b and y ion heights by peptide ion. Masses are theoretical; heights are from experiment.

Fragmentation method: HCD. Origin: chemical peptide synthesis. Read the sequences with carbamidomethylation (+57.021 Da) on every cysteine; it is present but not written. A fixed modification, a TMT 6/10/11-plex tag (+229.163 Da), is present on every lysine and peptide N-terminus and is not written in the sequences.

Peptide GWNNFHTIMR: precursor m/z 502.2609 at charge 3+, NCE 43
[175.119, 720] = y(1)
[287.192, 475] = b(1)
[306.159, 164] = y(2)
[329.179, 98] = y(5)^2+
[419.243, 311] = y(3)
[473.271, 459] = b(2)
[520.291, 982] = y(4)
[543.770, 33] = b(7)^2+
[587.314, 901] = b(3)
[657.350, 540] = y(5)
[701.357, 999] = b(4)
[804.419, 131] = y(6)
[848.425, 131] = b(5)
[1032.504, 33] = y(8)

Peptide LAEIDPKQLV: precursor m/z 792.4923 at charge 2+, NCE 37
[231.170, 30] = y(2)
[343.254, 310] = b(1)
[414.291, 160] = b(2)
[543.334, 250] = b(3)
[613.381, 130] = b(7)^2+
[656.418, 130] = b(4)
[677.411, 270] = b(8)^2+
[716.487, 50] = y(4)
[733.953, 120] = b(9)^2+
[771.445, 889] = b(5)
[813.540, 999] = y(5)
[928.567, 90] = y(6)
[1041.651, 40] = y(7)
[1170.693, 40] = y(8)
[1241.730, 70] = y(9)

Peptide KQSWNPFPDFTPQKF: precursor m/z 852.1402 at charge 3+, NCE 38
[294.218, 20] = b(1)^2+
[358.247, 30] = b(2)^2+
[374.731, 30] = y(4)^2+
[401.763, 130] = b(3)^2+
[494.803, 150] = b(4)^2+
[523.344, 110] = y(2)
[551.824, 999] = b(5)^2+
[587.428, 60] = b(1)
[600.351, 170] = b(6)^2+
[651.403, 60] = y(3)
[673.885, 60] = b(7)^2+
[715.487, 30] = b(2)
[748.456, 420] = y(4)
[779.925, 20] = b(9)^2+
[802.519, 30] = b(3)
[849.503, 50] = y(5)
[988.598, 20] = b(4)
[996.572, 50] = y(6)
[1102.641, 120] = b(5)
[1111.599, 20] = y(7)
[1208.651, 120] = y(8)

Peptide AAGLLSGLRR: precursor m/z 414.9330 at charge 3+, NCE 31
[175.119, 500] = y(1)
[251.166, 45] = y(4)^2+
[294.682, 136] = y(5)^2+
[301.207, 91] = b(1)
[351.224, 91] = y(6)^2+
[372.244, 45] = b(2)
[429.266, 590] = b(3)
[471.796, 136] = y(9)^2+
[501.326, 91] = y(4)
[534.840, 272] = b(9)^2+
[542.350, 999] = b(4)
[588.358, 182] = y(5)
[655.434, 136] = b(5)
[799.488, 45] = b(7)

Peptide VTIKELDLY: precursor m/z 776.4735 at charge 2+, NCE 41
[182.081, 20] = y(1)
[295.165, 10] = y(2)
[329.239, 280] = b(1)
[430.286, 320] = b(2)
[450.818, 110] = b(4)^2+
[515.339, 280] = b(5)^2+
[543.370, 170] = b(3)
[571.881, 100] = b(6)^2+
[629.395, 999] = b(7)^2+
[685.937, 50] = b(8)^2+
[900.628, 10] = b(4)
[1009.577, 100] = y(6)
[1029.671, 50] = b(5)
[1122.661, 30] = y(7)
[1223.708, 70] = y(8)
[1257.782, 10] = b(7)

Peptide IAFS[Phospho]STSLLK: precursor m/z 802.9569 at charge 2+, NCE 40
[343.254, 939] = b(1)
[376.276, 999] = y(1)
[414.291, 609] = b(2)
[489.360, 370] = y(2)
[561.360, 190] = b(3)
[602.444, 150] = y(3)
[689.476, 170] = y(4)
[790.524, 70] = y(5)
[877.556, 120] = y(6)

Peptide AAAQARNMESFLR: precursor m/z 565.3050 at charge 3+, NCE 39
[175.119, 999] = y(1)
[288.203, 70] = y(2)
[301.207, 150] = b(1)
[372.244, 260] = b(2)
[399.743, 130] = b(6)^2+
[435.271, 60] = y(3)
[443.282, 460] = b(3)
[456.764, 80] = b(7)^2+
[522.303, 400] = y(4)
[571.340, 380] = b(4)
[586.806, 240] = b(9)^2+
[626.317, 30] = y(10)^2+
[630.322, 460] = b(10)^2+
[642.377, 120] = b(5)
[651.346, 200] = y(5)
[697.354, 60] = y(12)^2+
[703.856, 230] = b(11)^2+
[760.398, 120] = b(12)^2+
[782.387, 90] = y(6)
[896.429, 200] = y(7)

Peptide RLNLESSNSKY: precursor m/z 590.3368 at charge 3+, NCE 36
[182.081, 387] = y(1)
[193.639, 175] = b(1)^2+
[307.203, 187] = b(3)^2+
[363.745, 75] = b(4)^2+
[386.271, 112] = b(1)
[428.266, 937] = b(5)^2+
[471.782, 400] = b(6)^2+
[515.298, 350] = b(7)^2+
[539.339, 687] = y(2)
[572.320, 562] = b(8)^2+
[613.398, 150] = b(3)
[615.836, 187] = b(9)^2+
[626.371, 999] = y(3)
[726.482, 62] = b(4)
[740.414, 737] = y(4)
[827.446, 687] = y(5)
[855.525, 362] = b(5)
[914.478, 937] = y(6)
[942.557, 112] = b(6)
[1029.589, 112] = b(7)
[1043.521, 212] = y(7)
[1143.632, 162] = b(8)
[1156.605, 75] = y(8)
[1230.664, 212] = b(9)
[1383.732, 75] = y(10)

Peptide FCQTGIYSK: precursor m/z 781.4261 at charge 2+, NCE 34
[376.276, 649] = y(1)
[377.239, 849] = b(1)
[463.308, 769] = y(2)
[537.269, 579] = b(2)
[626.371, 999] = y(3)
[665.328, 519] = b(3)
[739.455, 170] = y(4)
[766.376, 460] = b(4)
[796.477, 699] = y(5)
[823.397, 579] = b(5)
[897.524, 480] = y(6)
[936.481, 559] = b(6)
[1025.583, 170] = y(7)
[1099.544, 280] = b(7)
[1185.614, 290] = y(8)
[1186.576, 190] = b(8)

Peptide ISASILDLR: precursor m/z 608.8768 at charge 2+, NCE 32
[175.119, 70] = y(1)
[288.203, 999] = y(2)
[343.254, 80] = b(1)
[430.286, 20] = b(2)
[501.323, 30] = b(3)
[588.355, 50] = b(4)
[701.440, 60] = b(5)
[814.524, 30] = b(6)
[874.499, 50] = y(8)
[929.551, 450] = b(7)
[1042.635, 10] = b(8)